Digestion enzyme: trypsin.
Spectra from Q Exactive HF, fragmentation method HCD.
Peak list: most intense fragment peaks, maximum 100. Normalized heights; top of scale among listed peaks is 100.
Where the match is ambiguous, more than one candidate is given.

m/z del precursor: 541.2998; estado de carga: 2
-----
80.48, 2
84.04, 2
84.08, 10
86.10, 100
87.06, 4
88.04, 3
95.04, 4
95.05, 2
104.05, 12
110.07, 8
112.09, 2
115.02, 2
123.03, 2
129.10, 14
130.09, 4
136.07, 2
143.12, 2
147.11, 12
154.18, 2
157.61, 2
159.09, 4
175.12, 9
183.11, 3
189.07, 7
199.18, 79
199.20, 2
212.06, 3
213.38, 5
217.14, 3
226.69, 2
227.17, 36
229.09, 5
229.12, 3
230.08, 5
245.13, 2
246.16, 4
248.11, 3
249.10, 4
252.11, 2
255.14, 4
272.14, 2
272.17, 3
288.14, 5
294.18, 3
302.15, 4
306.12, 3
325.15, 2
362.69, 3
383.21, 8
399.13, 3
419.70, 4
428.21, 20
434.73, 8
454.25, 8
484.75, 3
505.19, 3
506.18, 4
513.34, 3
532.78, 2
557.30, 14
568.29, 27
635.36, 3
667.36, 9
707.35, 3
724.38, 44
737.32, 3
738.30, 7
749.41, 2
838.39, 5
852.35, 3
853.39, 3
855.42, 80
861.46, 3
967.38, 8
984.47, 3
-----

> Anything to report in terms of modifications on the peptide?
Nope.

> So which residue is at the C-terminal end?
Arginine, symbol R.

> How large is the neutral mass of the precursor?
1080.585 Da = 2 × (m/z − 1.00728).

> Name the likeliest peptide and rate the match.
LIMGVNAHAR
Probability correct: 0.99

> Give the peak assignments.
- imm L/I, 86.10
- imm N, 87.06
- imm M, 104.05
- imm H, 110.07
- imm R-NH3, 112.09
- y1, 175.12
- int. MG, 189.07
- a2, 199.18
- int. IM-CO, 217.14
- b2, 227.17
- int. IM, 245.13
- y2, 246.16
- int. MGV, 288.14
- int. IMG, 302.15
- y7++, 362.69
- y3, 383.21
- y8-NH3++, 419.70
- y8++, 428.21
- y4, 454.25
- y5, 568.29
- y6, 667.36
- y7-NH3, 707.35
- y7, 724.38
- y8-NH3, 838.39
- y8, 855.42

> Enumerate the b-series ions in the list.
b2.